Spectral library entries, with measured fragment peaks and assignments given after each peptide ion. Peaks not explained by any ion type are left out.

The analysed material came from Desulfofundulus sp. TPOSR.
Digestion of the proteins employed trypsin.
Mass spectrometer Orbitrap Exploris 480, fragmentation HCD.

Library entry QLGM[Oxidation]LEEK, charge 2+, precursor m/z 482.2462
101.071 | 12.34 (a1),
102.055 | 9.69 (E immonium),
129.103 | 51.51 (y1-H2O),
130.087 | 20.07 (y1-NH3),
147.113 | 36.72 (y1),
205.065 | 9.23 (int(GM[Oxidation])),
214.156 | 35.69 (a2),
224.140 | 9.90 (b2-H2O),
225.124 | 16.56 (b2-NH3),
258.145 | 31.15 (y2-H2O),
276.156 | 37.35 (y2),
387.189 | 19.80 (y3-H2O),
405.200 | 18.35 (y3),
429.182 | 35.96 (b4-NH3),
473.241 | 100.00 (prec-H2O²⁺),
518.284 | 46.12 (y4),
541.283 | 8.55 (b5-H2O),
658.343 | 52.73 (y6-CH4SO),
665.320 | 10.01 (y5),
670.325 | 18.69 (b6-H2O),
722.341 | 77.83 (y6),
799.370 | 10.17 (b7-H2O),
835.429 | 12.98 (y7)
Estimated probability: 99%

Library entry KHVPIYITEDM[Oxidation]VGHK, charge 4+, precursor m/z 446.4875
102.055 | 42.82 (E immonium),
110.072 | 15.78 (H immonium),
129.103 | 64.43 (y1-H2O),
136.076 | 100.00 (Y immonium),
147.114 | 13.10 (y1),
266.162 | 22.03 (b2),
341.194 | 19.36 (y3),
365.231 | 43.39 (b3),
434.712 | 13.72 (y8-CH4SO²⁺),
466.711 | 48.30 (y8²⁺),
523.259 | 14.17 (y9²⁺),
575.366 | 29.33 (b5),
702.327 | 31.14 (y6),
717.389 | 20.24 (int(PIYITE)),
738.433 | 13.31 (b6),
767.376 | 16.24 (y7-CH4SO),
831.381 | 23.34 (y7),
868.415 | 29.35 (y8-CH4SO),
932.421 | 54.46 (y8)
Estimated probability: 99%